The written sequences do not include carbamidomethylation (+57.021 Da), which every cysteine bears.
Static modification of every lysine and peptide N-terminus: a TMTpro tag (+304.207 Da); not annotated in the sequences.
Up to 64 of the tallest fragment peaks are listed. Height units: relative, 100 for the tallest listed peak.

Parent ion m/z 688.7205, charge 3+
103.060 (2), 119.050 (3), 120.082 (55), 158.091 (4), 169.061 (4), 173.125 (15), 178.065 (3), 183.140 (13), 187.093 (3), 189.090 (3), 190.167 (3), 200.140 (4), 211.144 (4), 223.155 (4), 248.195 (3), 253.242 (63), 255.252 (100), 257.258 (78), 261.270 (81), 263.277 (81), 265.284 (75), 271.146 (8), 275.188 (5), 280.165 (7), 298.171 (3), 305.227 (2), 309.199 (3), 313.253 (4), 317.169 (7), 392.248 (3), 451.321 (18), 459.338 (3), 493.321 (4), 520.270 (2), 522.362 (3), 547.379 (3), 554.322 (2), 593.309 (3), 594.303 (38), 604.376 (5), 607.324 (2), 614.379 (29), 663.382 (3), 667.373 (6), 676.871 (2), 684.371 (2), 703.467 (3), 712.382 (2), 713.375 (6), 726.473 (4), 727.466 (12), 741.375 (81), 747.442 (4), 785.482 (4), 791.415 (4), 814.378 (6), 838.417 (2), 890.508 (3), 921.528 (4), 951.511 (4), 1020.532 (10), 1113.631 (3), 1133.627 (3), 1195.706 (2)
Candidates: {"SSDFPLSIDAIYK": 0.99}
Elemental formula: C83[13C]14H152N16[15N]4O28
Precursor mass error: -1.9 ppm
Bond coverage: 8 of 12
Observed mass: 2063.140 Da
Peak labels: 451.321 y1 | 614.379 y2 | 727.466 y3 | 1113.631 y7 | 392.248 b1 | 594.303 b3 | 741.375 b4 | 838.417 b5 | 951.511 b6 | 1020.532 b7-H2O | 1133.627 b8-H2O | 713.375 a4 | 120.082 imm(F)

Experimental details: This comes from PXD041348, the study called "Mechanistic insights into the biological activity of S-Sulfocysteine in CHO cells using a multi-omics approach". The analysed material came from Cricetulus griseus. Experimental condition: run type: fraction series; strain: CHO-K1 GS; material: cells; extract: tryptic peptides, high pH reversed-phase fraction; fraction: fraction 3. For digestion, trypsin was used. Instrument | timsTOF Pro.